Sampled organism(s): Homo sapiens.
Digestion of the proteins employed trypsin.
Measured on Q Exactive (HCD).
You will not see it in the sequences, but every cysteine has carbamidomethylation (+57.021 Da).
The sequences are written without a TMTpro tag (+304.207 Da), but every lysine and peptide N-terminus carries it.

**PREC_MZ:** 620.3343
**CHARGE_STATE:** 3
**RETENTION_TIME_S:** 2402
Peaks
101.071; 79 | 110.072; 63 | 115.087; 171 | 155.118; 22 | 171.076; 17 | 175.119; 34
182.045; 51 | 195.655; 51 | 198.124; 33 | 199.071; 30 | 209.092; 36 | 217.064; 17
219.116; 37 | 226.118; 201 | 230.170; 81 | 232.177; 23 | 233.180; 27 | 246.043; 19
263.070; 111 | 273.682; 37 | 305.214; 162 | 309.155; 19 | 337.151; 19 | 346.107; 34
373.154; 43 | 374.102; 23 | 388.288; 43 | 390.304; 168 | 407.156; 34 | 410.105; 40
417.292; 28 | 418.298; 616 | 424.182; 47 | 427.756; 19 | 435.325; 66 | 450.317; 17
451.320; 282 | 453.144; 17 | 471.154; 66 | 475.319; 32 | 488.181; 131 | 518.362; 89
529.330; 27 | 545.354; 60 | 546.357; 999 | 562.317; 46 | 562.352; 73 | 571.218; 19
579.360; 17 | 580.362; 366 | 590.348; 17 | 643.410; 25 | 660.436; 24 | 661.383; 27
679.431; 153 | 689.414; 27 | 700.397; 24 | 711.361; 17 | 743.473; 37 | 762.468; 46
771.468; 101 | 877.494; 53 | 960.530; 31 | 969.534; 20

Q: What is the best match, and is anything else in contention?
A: IQPQM(+15.99)DM(+15.99)VEK
Estimated probability: 99%

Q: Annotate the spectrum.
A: Q immonium 101.071, int(QP-CO) 198.124, int(QP) 226.118, int(M(+15.99)D) 263.070, tag ion 305.214, int(PQM(+15.99)) 373.154, a1 390.304, int(M(+15.99)DM(+15.99)) 410.105, b1 418.298, y1 451.320, int(PQM(+15.99)D) 488.181, a2 518.362, b2-NH3 529.330, b2 546.357, y2-H2O 562.352, y2 580.362, b3 643.410, y3 679.431, a4 743.473, y4-CH4SO 762.468, b4 771.468, y5-CH4SO 877.494, b6-CH4SO 969.534

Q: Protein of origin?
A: Ketosamine-3-kinase (FN3KRP, Q9HA64), residues 173 to 182.

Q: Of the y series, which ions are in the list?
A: y1, y2 and y3.

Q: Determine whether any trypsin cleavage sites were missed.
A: None present.

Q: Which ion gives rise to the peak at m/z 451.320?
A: It is y1 at m/z 451.320: the last residue (K), charge 1+.